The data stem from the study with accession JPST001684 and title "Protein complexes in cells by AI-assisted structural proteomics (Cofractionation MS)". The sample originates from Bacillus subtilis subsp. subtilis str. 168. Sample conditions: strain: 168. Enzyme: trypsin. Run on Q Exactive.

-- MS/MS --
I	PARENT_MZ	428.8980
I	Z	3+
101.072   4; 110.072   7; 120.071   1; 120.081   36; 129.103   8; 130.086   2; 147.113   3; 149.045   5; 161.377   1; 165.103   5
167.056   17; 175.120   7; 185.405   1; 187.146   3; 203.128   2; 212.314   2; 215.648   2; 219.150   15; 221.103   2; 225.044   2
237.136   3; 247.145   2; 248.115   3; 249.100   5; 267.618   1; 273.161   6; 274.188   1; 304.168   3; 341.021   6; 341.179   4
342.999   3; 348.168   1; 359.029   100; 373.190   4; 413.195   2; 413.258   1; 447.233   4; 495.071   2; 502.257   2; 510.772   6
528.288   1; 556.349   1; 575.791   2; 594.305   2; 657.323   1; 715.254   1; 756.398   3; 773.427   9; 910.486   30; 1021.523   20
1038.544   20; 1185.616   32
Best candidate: VFQHVEDRVR [almost certain, 99%]
Mods: none
Chemical formula: C56H89N19O16
Calculated monoisotopic mass: 1283.6735 Da
Precursor mass error: -1.0 ppm
Explained intensity: 53%
Assigned peaks: 101.072 imm(Q), 110.072 imm(H), 120.081 imm(F), 175.120 y1+, 215.648 y3++, 219.150 a2+, 237.136 HV internal, 247.145 b2+, 273.161 y4++, 274.188 y2+, 304.168 y7+++, 413.195 FQH internal, 413.258 y3-NH3+, 447.233 y7-NH3++, 510.772 y8-H2O++, 528.288 y4-NH3+, 594.305 b5-NH3+, 756.398 y6-NH3+, 773.427 y6+, 910.486 y7+, 1021.523 y8-NH3+, 1038.544 y8+, 1185.616 y9+